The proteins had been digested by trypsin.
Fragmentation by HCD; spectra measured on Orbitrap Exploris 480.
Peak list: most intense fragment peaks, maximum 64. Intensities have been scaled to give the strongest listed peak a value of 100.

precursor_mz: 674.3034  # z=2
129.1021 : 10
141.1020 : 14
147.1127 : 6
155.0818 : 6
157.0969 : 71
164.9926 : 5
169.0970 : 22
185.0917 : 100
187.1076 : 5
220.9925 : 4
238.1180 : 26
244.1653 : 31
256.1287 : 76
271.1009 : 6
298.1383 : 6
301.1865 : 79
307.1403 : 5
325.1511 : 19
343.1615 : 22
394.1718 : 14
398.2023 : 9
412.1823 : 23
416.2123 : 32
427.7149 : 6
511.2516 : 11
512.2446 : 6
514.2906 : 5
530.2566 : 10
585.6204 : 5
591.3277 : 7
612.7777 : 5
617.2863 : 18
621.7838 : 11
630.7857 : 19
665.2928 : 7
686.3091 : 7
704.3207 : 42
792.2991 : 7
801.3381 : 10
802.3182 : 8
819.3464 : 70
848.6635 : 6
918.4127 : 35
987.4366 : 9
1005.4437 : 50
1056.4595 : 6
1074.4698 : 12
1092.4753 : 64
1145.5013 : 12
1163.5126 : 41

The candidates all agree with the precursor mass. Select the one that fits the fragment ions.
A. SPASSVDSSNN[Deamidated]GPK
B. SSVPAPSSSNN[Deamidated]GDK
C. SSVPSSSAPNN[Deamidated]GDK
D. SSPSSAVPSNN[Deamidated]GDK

A. Series b and y, matched ions: 16 for A, 3 for B, 3 for C and 2 for D.

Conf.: 98%
Marked peaks:
- y1-H2O, 129.1021
- int(PA-CO), 141.1020
- y1, 147.1127
- int(GP), 155.0818
- a2, 157.0969
- int(PA), 169.0970
- b2, 185.0917
- int(SV), 187.1076
- b3-H2O, 238.1180
- y2, 244.1653
- b3, 256.1287
- y3, 301.1865
- b4-H2O, 325.1511
- b4, 343.1615
- y4-H2O, 398.2023
- b5-H2O, 412.1823
- y4, 416.2123
- b6-H2O, 511.2516
- y5, 530.2566
- y6, 617.2863
- y13-H2O^2+, 621.7838
- y13^2+, 630.7857
- prec-H2O^2+, 665.2928
- y7-H2O, 686.3091
- y7, 704.3207
- y8-H2O, 801.3381
- y8-NH3, 802.3182
- y8, 819.3464
- y9, 918.4127
- y10-H2O, 987.4366
- y10, 1005.4437
- y11-H2O, 1074.4698
- y11, 1092.4753
- y12-H2O, 1145.5013
- y12, 1163.5126